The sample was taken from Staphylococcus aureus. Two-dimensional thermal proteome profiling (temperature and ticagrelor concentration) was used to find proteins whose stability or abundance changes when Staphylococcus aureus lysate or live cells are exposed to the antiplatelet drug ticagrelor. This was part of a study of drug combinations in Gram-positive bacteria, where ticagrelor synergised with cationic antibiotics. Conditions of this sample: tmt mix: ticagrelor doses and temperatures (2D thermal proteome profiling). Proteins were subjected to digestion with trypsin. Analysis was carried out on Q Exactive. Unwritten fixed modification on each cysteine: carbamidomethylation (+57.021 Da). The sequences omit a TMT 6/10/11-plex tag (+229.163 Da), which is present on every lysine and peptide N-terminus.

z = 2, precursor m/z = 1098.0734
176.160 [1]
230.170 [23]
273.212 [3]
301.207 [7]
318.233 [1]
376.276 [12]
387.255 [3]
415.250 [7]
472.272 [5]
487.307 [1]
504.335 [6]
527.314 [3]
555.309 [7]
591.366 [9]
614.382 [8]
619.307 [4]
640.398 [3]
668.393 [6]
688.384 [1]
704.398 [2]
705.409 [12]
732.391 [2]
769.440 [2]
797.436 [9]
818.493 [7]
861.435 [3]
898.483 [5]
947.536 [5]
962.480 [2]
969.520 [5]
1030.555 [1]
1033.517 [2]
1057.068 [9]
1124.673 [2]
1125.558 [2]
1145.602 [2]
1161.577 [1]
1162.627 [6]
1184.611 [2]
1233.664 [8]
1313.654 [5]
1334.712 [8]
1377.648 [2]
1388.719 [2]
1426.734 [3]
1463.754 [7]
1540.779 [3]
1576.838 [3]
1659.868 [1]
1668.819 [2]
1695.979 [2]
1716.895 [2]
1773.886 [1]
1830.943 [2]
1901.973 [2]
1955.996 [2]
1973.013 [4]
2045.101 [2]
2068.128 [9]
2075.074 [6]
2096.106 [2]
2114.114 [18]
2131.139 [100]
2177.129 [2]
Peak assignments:
m/z 230.170: cleaved tag
m/z 273.212: a1
m/z 301.207: b1
m/z 376.276: y1
m/z 387.255: a2
m/z 415.250: b2
m/z 472.272: b3
m/z 487.307: y2-NH3
m/z 504.335: y2
m/z 555.309: b4-CH4SO
m/z 591.366: y3
m/z 619.307: b4
m/z 668.393: b5-CH4SO
m/z 688.384: y4-NH3
m/z 704.398: a5
m/z 705.409: y4
m/z 732.391: b5
m/z 797.436: b6-CH4SO
m/z 818.493: y5
m/z 861.435: b6
m/z 898.483: b7-CH4SO
m/z 947.536: y6
m/z 962.480: b7
m/z 969.520: b8-CH4SO
m/z 1033.517: b8
m/z 1145.602: y8-NH3
m/z 1161.577: b9
m/z 1162.627: y8
m/z 1184.611: b10-CH4SO
m/z 1233.664: y9
m/z 1313.654: b11-CH4SO
m/z 1334.712: y10
m/z 1377.648: b11
m/z 1426.734: b12-CH4SO
m/z 1463.754: y11
m/z 1540.779: b13-CH4SO
m/z 1576.838: y12
m/z 1659.868: y13-CH4SO
m/z 1716.895: y14-CH4SO
m/z 1830.943: y15-CH4SO
Best match: ANGM(ox)IETAQSEINSQK 99%
Formula: C85[13C]8H157N23[15N]2O33S
Error: +0.8 ppm
Bonds covered: 15 of 15
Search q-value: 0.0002
From protein: ATP synthase subunit b (atpF, Q99SF1)
Protein positions: 112-127
Protein's organism: Staphylococcus aureus
Neutral mass: 2194.132 Da